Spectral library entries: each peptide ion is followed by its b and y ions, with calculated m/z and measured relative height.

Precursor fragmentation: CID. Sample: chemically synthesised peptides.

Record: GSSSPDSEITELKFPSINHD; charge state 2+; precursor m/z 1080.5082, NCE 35
385.147  14 "y3"
498.231  5 "y4"
531.205  9 "b6"
585.263  10 "y5"
618.237  2 "b7"
650.830  1 "y11^2"
666.320  4 "b13^2"
682.315  100 "y6"
707.372  1 "y12^2"
747.279  4 "b8"
771.894  5 "y13^2"
788.380  2 "b15^2"
815.410  22 "y14^2"
829.384  89 "y7"
831.896  2 "b16^2"
860.363  13 "b9"
888.439  2 "b17^2"
921.449  71 "y16^2"
945.460  1 "b18^2"
957.479  71 "y8"
961.411  2 "b10"
964.965  20 "y17^2"
1008.481  16 "y18^2"
1013.989  39 "b19^2"
1051.997  4 "y19^2"
1070.563  25 "y9"
1090.453  6 "b11"
1199.605  16 "y10"
1203.538  29 "b12"
1300.653  54 "y11"
1331.633  19 "b13"
1413.737  23 "y12"
1478.701  72 "b14"
1542.780  6 "y13"
1575.754  3 "b15"
1629.812  21 "y14"
1662.786  2 "b16"
1744.839  2 "y15"
1775.870  19 "b17"
1841.892  8 "y16"
1889.913  10 "b18"

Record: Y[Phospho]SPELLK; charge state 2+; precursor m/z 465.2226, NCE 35
147.113  3 "y1"
260.197  6 "y2"
300.192  1 "y5^2"
331.069  36 "b2"
373.281  3 "y3"
502.324  2 "y4"
557.164  3 "b4"
599.376  100 "y5"
670.248  5 "b5"
686.408  2 "y6"
783.332  12 "b6"

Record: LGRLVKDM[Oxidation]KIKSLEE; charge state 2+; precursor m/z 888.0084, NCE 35
539.366  6 "b5"
585.855  12 "b10^2"
605.314  18 "y5"
649.902  21 "b11^2"
667.461  15 "b6"
668.363  6 "y11^2"
693.419  6 "b12^2"
718.398  27 "y6"
749.961  39 "b13^2"
782.488  100 "b7"
814.482  79 "b14^2"
846.493  21 "y7"
929.524  15 "b8"
993.529  33 "y8"
1057.619  6 "b9"
1108.555  9 "y9"
1170.703  12 "b10"
1298.798  3 "b11"